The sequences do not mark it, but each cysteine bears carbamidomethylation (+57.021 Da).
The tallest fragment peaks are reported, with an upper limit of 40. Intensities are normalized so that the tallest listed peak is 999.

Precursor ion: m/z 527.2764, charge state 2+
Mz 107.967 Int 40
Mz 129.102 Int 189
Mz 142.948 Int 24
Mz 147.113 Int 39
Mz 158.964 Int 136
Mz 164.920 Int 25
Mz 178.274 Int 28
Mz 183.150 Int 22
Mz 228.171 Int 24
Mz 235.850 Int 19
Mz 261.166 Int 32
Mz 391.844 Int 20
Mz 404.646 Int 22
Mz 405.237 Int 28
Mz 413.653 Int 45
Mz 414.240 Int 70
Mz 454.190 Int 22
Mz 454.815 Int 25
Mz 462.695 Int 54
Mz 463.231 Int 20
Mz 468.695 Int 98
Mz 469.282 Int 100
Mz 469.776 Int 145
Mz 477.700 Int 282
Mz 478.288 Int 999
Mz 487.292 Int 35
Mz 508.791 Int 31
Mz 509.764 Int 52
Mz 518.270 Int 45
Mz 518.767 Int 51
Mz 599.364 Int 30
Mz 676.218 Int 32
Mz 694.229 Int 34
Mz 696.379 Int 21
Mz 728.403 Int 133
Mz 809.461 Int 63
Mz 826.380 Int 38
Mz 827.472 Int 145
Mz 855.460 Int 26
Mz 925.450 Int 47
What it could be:
1) KVEGRGS(+79.97)LK (99%)
Modified residues: phosphorylation on S7
Theoretical neutral mass: 1052.5380 Da
Share of listed intensity explained: 59%
Assigned peaks:
- 129.10: y1-18
- 147.11: y1
- 228.17: b2
- 405.24: b8-98^2
- 414.24: b4
- 463.23: y8^2
- 478.29: precursor-98^2
- 518.27: precursor-18^2
- 518.77: precursor-17^2
- 599.36: y6-98
- 696.38: b7-98
- 728.40: y7-98
- 809.46: b8-98
- 826.38: y7
- 827.47: y8-98
- 925.45: y8

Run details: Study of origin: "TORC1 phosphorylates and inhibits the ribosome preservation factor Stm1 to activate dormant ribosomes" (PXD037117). Organisms in this study: Saccharomyces cerevisiae and Homo sapiens. Sample conditions: extract: phosphopeptides (Fe(III)-IMAC enrichment). The experiment used Orbitrap Fusion Lumos as its mass spectrometer.